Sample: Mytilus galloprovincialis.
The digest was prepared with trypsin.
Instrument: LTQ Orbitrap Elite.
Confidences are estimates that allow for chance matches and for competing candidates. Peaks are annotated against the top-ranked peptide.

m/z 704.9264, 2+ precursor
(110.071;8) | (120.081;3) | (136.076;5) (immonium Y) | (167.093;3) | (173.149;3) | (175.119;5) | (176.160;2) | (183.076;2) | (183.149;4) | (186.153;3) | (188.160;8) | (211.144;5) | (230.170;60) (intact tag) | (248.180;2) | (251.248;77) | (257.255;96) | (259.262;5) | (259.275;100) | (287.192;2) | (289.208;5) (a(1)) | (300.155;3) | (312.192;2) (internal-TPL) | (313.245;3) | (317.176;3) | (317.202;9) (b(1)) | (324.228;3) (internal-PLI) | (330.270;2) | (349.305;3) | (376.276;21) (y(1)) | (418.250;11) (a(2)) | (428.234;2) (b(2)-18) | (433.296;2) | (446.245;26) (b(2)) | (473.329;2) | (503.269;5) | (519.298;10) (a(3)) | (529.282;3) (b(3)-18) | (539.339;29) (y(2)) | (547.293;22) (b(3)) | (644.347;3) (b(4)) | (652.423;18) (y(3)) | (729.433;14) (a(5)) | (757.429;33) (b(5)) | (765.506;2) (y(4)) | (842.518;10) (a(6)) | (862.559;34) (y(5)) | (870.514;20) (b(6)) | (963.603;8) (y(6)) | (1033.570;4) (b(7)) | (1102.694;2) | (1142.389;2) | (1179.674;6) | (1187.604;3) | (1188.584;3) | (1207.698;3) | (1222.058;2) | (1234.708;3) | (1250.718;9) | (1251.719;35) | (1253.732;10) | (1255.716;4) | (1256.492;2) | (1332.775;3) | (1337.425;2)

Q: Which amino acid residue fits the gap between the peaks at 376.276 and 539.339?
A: Observed difference: 163.063. Matching residue: tyrosine (Y). Residue mass: 163.063.

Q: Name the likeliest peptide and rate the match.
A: [TMT6plex]-SETPLIYK[TMT6plex]
Confidence: 0.99